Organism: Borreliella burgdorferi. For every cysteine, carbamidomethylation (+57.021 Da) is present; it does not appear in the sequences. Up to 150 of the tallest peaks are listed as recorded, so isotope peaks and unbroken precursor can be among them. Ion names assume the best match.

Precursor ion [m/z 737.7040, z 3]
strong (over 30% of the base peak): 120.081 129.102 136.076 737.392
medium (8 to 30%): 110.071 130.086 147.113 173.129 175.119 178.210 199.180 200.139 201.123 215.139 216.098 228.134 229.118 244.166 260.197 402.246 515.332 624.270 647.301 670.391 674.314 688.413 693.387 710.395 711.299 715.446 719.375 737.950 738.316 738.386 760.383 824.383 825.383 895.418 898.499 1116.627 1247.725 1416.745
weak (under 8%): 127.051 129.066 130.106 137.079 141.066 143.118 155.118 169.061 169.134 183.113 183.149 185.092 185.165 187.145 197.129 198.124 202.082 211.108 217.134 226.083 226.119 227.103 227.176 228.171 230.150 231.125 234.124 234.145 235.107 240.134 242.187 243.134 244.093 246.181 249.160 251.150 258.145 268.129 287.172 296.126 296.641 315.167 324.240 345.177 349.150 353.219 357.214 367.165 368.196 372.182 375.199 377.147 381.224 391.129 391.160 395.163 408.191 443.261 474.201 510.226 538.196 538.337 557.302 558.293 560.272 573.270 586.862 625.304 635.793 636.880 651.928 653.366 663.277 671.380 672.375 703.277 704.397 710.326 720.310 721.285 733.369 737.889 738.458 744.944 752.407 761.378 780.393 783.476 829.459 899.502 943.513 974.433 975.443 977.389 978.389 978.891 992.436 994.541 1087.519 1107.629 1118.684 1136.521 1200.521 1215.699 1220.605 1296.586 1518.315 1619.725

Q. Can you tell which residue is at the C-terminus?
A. Lysine, symbol K.

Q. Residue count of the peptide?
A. The peptide has 19 residues.

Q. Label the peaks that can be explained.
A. 147.113 y1, 234.145 y2, 510.226 y4, 624.270 y5, 711.299 y6, 824.383 y7, 1200.521 y10, 228.134 b2, 557.302 b5, 670.391 b6, 783.476 b7, 898.499 b8, 129.102 y1-H2O, 130.086 y1-NH3, 345.177 y3-H2O, 560.272 y5-CH4SO, 647.301 y6-CH4SO, 760.383 y7-CH4SO, 1136.521 y10-CH4SO, 1296.586 y11-NH3, 211.108 b2-NH3, 653.366 b6-NH3, 200.139 a2, 315.167 internal NSL, 375.199 internal NFL, 377.147 internal DNF, 391.129 internal NM(+15.99)E, 443.261 internal LKNS, 120.081 immonium F, 130.106 y1-H2O M+1, 761.378 y7-CH4SO M+1, 825.383 y7 M+1, 899.502 b8 M+1

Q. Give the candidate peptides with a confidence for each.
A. NLKNSLLDIDNFLSNM(+15.99)ESK [99%]

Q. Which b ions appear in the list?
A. b2, b5, b6, b7 and b8.

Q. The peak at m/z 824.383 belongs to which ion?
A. The signal at m/z 824.383 is annotated y7: the last 7 residues (LSNMESK), charge 1+.